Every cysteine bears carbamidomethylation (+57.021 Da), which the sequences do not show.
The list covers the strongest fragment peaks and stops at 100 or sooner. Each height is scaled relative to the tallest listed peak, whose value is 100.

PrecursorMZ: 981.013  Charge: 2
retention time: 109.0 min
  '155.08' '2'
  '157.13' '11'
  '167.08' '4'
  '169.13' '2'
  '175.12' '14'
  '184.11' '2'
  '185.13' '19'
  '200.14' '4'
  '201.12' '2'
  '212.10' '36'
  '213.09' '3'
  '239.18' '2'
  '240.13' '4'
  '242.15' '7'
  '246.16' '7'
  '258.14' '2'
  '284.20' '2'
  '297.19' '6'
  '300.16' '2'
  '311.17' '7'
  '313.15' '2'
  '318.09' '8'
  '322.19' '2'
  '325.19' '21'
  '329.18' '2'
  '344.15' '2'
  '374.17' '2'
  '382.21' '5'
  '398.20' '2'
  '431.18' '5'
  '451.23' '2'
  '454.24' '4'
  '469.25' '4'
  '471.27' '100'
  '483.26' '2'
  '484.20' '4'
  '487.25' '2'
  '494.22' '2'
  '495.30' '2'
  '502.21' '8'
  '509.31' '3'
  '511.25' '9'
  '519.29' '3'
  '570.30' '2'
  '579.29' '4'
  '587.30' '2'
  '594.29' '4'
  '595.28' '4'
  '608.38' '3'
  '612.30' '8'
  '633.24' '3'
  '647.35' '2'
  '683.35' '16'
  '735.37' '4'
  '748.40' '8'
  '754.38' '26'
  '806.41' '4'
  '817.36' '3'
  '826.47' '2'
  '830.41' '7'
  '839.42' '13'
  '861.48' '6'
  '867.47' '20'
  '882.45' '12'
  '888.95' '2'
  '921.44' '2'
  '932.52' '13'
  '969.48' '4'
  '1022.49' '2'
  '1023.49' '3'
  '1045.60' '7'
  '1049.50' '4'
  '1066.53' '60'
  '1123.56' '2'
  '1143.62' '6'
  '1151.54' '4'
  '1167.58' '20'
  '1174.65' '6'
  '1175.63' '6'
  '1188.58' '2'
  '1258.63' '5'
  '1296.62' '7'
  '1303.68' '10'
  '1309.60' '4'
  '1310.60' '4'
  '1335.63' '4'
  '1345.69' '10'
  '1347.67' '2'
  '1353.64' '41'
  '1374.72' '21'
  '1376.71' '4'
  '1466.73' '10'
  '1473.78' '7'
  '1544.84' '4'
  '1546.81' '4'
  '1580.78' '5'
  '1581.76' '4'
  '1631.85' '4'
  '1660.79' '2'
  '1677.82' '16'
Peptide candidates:
#1 LAVPNIGETPSPSQTFFR	0.99
Modifications: none
Molecular formula: C89H137N23O27
Calculated monoisotopic mass: 1960.0054 Da
Bond coverage: 13 of 17
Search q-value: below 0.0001
Protein match: OmpA family protein (SPO1462, Q5LTF2)
Neutral mass: 1960.011 Da
Order not shown by the fragments: L1-A2, P12-Q14, T15-F16
Ions assigned: 157.13 is a2, 175.12 is y1, 185.13 is b2, 284.20 is b3, 300.16 is int IGE, 311.17 is int VPN, 313.15 is int PSQ, 322.19 is y2, 325.19 is int PNI, 382.21 is int AVPN, 495.30 is b5, 511.25 is int PNIGE, 570.30 is y4, 608.38 is b6, 612.30 is int PNIGET, 830.41 is y15-H2O++, 839.42 is y15++, 882.45 is y7, 888.95 is y16++, 969.48 is y8, 1049.50 is y9-NH3, 1066.53 is y9, 1167.58 is y10, 1296.62 is y11, 1335.63 is y12-H2O, 1353.64 is y12, 1466.73 is y13, 1580.78 is y14, 1660.79 is y15-NH3, 1677.82 is y15
Likely interfering peptide: AISDDLSDYIIAPDPGAAR/2 at m/z 980.48, with 246.16 is y2, 471.27 is y5, 502.21 is b5, 683.35 is y7, 754.38 is y8, 817.36 is b8, 867.47 is y9, 1143.62 is y11, 1258.63 is y12

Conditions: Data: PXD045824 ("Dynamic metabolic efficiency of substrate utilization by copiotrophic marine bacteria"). Species listed for the study: Alteromonas macleodii and Ruegeria pomeroyi DSS-3. Sample details: strain: DSS-3; material: cells; medium: acetate. Digestion protease: trypsin. Spectra were acquired on Orbitrap Fusion.